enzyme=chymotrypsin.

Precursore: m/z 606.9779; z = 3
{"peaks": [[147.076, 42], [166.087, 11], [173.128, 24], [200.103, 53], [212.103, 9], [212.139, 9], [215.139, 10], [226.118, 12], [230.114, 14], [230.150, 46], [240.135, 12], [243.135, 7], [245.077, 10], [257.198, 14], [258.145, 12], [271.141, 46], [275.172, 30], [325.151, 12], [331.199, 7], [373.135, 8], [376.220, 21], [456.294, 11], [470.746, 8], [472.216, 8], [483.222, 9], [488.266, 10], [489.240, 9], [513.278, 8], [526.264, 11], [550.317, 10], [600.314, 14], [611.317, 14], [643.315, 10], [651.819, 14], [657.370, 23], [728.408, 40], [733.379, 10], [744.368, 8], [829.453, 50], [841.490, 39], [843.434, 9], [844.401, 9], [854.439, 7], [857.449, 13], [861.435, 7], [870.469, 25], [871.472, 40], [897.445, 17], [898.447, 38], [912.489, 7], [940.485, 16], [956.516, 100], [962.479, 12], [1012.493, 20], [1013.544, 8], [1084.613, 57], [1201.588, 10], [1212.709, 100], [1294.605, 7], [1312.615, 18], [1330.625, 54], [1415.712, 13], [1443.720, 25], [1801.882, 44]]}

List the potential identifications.
EREGKSGLTQDEITKQ
Match confidence: 99%

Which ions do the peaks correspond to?
147.076 y1 | 258.145 y2-NH3 | 275.172 y2 | 373.135 internal QDE | 376.220 y3 | 470.746 b9-H2O++ | 472.216 b4 | 600.314 b5 | 733.379 y6 | 744.368 b7 | 829.453 a8 | 843.434 y7-H2O | 844.401 y7-NH3 | 857.449 b8 | 861.435 y7 | 940.485 b9-H2O | 962.479 y8 | 1201.588 b11 | 1312.615 b12-H2O | 1330.625 b12 | 1415.712 a13 | 1443.720 b13

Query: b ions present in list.
b4, b5, b7, b8, b11, b12 and b13.